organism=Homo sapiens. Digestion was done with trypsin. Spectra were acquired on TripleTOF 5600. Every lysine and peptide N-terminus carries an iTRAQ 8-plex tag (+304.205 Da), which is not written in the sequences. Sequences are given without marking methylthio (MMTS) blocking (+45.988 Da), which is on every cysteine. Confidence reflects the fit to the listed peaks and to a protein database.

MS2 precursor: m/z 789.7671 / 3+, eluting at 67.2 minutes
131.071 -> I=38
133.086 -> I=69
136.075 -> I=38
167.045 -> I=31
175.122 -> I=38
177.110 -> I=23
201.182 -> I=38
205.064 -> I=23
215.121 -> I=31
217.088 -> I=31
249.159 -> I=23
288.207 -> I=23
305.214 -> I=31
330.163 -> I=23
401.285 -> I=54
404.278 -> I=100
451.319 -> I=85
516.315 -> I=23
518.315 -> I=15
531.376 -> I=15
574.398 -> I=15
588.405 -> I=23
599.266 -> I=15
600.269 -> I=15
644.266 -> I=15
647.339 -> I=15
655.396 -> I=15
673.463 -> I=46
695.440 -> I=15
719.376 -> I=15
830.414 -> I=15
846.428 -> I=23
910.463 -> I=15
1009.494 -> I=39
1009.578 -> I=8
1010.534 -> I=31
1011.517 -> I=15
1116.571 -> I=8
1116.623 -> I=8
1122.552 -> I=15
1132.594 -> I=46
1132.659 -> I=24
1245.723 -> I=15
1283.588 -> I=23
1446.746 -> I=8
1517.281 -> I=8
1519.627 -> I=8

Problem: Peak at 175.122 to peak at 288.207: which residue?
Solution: A difference of 113.085 is observed; it matches leucine or isoleucine (L/I), residue mass 113.084.

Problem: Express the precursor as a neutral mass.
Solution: The calculation (m/z − 1.00728) × 3 returns 2366.279 Da.

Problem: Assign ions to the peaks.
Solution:
- 136.075: Y immonium
- 175.122: y1
- 288.207: y2
- 305.214: intact tag
- 401.285: y3
- 404.278: b1
- 516.315: y4
- 673.463: b4
- 1009.494: y8
- 1132.594: b8
- 1245.723: b9

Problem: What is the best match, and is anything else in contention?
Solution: VLGVDQSEILYQAMDIIR
Posterior probability: 99%
Lower-ranked matches: -

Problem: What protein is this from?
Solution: Protein arginine N-methyltransferase 3 (PRMT3, O60678), residues 281 to 298.

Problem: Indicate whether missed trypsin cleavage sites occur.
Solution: No site was missed.

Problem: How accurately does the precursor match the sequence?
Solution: Error -1.2 ppm vs. calculated m/z 789.7680.

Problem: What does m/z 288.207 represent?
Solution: m/z 288.207 is identified as y2, representing the last 2 residues (IR), charge 1+.